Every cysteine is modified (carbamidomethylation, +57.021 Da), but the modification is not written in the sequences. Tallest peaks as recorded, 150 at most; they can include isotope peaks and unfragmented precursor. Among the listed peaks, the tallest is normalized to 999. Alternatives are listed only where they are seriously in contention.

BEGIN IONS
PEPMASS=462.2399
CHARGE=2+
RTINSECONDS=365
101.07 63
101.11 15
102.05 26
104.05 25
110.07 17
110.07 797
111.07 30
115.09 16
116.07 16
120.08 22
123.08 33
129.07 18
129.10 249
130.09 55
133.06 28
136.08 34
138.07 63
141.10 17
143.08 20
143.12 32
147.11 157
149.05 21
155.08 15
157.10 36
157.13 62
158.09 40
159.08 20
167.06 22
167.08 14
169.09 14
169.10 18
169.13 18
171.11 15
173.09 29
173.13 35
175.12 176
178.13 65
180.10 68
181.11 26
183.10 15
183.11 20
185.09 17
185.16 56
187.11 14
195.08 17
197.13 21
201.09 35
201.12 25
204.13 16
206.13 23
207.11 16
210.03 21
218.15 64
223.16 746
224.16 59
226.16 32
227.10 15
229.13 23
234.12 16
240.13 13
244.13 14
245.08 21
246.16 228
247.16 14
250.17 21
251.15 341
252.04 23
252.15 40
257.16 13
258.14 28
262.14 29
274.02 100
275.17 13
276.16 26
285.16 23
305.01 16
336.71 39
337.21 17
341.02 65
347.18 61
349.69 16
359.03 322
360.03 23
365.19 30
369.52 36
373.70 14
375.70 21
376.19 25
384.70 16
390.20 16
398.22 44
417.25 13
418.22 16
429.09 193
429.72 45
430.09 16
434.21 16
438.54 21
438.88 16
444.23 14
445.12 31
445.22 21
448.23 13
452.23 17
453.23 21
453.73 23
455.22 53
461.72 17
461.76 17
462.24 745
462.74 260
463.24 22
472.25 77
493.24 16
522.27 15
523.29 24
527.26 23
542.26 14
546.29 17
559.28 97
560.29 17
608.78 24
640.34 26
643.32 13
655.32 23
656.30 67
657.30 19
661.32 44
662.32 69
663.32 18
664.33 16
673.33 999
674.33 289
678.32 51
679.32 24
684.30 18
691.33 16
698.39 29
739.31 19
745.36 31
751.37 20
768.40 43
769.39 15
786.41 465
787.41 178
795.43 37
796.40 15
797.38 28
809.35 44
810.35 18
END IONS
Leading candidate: HINSPEAR, 99%
Formula: C38H62N14O13; Mass error: +3.4 ppm; Explained intensity: 53%; Bonds covered: 6 of 7; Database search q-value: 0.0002; Precursor neutral mass: 922.465 Da; Residues the ladder does not order: P5-E6
Peak assignments:
y6+ 673.33
imm. H 110.07
a2+ 223.16
y7+ 786.41
b2+ 251.15
y6+ isotope 674.33
y2+ 246.16
y7+ isotope 787.41
y1+ 175.12
y5+ 559.28
y4+ 472.25
y6-NH3+ 656.30
b3-H2O+ 347.18
a2+ isotope 224.16
y4-NH3+ 455.22
b6+ 678.32
y7-H2O+ 768.40
y1-NH3+ 158.09
b2+ isotope 252.15
internal-SP-CO 157.10
internal-EA 201.09
b3+ 365.19
imm. H isotope 111.07
internal-EA-CO 173.09
imm. E 102.05
b6+ isotope 679.32
p-NH3++ 453.73
y6-H2O+ 655.32
y2-NH3+ 229.13
p-H2O++ 453.23
y6-NH3+ isotope 657.30
internal-SP 185.09
y5+ isotope 560.29
b4+ 452.23
y7-H2O++ 384.70
b4-H2O+ 434.21
internal-PE 227.10
y7-NH3+ 769.39
internal-SP-H2O 167.08
y5-NH3+ 542.26
y2+ isotope 247.16

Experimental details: Digest: trypsin. The fragmentation method was HCD, and the measurements were made on Orbitrap Exploris 480.